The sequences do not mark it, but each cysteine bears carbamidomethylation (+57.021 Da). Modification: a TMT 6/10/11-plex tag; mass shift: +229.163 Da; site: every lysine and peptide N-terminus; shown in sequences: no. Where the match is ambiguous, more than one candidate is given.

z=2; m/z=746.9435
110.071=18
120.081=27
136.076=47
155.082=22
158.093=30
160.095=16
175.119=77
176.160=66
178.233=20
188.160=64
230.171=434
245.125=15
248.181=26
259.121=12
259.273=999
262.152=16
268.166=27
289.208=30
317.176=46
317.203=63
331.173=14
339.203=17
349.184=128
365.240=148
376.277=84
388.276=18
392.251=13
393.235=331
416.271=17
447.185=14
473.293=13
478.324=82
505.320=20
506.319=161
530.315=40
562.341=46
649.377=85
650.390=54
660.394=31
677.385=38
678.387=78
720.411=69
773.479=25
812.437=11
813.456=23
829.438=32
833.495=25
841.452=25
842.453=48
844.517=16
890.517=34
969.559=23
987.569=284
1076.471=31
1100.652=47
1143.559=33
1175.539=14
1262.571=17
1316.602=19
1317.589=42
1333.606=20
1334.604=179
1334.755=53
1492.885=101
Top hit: YLPGLASGEK (confidence 99%)
Chemical formula: C63[13C]8H115N13[15N]2O19 | Calculated monoisotopic mass: 1491.8703 Da | Matched intensity: 46% | Organism: Bacillus subtilis | Measured neutral mass: 1491.872 Da
What each peak is: 136.076 -> Imm-Y | 230.171 -> whole tag | 268.166 -> int(LPG) | 339.203 -> int(PGLA) | 365.240 -> a1 | 376.277 -> y1 | 393.235 -> b1 | 478.324 -> a2 | 505.320 -> y2 | 506.319 -> b2 | 562.341 -> y3 | 649.377 -> y4 | 660.394 -> b4 | 720.411 -> y5 | 773.479 -> b5 | 833.495 -> y6 | 844.517 -> b6 | 890.517 -> y7 | 969.559 -> y8-H2O | 987.569 -> y8 | 1100.652 -> y9 | 1492.885 -> parent
Another precursor seems to contribute: SVGGFYWDSSR [z=2] - 175.119 -> y1 | 262.152 -> y2 | 349.184 -> y3 | 416.271 -> b2 | 473.293 -> b3 | 530.315 -> b4 | 677.385 -> b5

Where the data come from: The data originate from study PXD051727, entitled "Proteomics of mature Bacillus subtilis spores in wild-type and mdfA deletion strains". Species sampled: Bacillus subtilis PY79. Sample conditions: strain: PY79; material: mature spores; extract: high pH reversed-phase peptide fraction; fraction: 5. The peptides result from digestion with trypsin. Instrument: Orbitrap Fusion.